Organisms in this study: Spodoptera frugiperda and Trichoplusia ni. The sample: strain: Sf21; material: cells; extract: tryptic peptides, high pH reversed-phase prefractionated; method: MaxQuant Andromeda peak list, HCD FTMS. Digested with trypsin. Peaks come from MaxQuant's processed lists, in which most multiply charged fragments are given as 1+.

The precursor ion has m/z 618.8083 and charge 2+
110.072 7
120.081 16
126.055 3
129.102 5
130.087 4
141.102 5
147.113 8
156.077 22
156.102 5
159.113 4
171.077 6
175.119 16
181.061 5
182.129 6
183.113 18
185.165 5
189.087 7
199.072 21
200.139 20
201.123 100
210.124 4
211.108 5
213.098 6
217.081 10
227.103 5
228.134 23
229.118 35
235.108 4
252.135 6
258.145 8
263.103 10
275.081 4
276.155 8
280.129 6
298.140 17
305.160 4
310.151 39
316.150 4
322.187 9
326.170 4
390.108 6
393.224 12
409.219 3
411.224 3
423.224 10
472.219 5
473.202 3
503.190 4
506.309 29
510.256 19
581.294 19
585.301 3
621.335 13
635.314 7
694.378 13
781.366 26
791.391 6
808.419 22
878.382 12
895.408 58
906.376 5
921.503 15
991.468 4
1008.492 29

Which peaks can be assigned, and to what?
- y1 +R, 175.119
- y2 +F, 322.187
- y3 +A, 393.224
- y4 +L, 506.309
- y5 +D, 621.335
- y6 +C(cam), 781.366
- y7 +N, 895.408
- y8 +I, 1008.492
- b2 +DI, 229.118
- y2-NH3, 305.160
- y7-NH3, 878.382
- y8-NH3, 991.468
- b2-H2O, 211.108
- a2, 201.123
- internal IN-CO, 200.139
- internal IN, 228.134
- internal NC(cam), 275.081
- internal NC(cam)D, 390.108
- internal INC(cam)D, 503.190
- imm. F, 120.081

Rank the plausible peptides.
DIINC(cam)DLAFR, probability 99%

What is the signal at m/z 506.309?
m/z 506.309, ion y4, the last 4 residues (LAFR), charge 1+.

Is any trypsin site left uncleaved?
Missed sites: 0.